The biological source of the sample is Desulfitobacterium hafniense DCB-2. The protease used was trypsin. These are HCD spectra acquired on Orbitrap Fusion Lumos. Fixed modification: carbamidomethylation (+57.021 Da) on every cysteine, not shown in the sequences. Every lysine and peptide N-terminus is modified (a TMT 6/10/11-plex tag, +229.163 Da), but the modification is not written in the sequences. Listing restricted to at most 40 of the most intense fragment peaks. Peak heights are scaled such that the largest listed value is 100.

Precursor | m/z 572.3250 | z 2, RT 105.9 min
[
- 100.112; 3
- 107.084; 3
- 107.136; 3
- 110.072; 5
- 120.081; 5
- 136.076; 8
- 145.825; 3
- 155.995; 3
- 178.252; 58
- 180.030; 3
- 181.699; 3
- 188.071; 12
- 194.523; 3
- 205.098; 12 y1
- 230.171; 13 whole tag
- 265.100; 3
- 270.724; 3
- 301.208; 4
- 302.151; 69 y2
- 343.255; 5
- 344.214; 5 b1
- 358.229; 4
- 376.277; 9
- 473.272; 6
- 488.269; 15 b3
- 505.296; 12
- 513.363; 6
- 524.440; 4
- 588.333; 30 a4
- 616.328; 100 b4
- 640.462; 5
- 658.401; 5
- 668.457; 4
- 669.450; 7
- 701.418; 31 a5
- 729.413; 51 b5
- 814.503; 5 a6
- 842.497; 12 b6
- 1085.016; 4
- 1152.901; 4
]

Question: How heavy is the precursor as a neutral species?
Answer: It is 1142.635 Da, since (m/z − 1.00728) × 2 gives that value.

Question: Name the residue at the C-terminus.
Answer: Tryptophan, written W.

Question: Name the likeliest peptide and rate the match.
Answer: NSGQIIPW (confident, 99%)

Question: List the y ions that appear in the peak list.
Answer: y1 and y2.

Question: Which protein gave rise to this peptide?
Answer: 4Fe-4S ferredoxin iron-sulfur binding domain protein (Dhaf_0675, B8FVV4), residues 224 to 231.

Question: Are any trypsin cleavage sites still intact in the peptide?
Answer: None.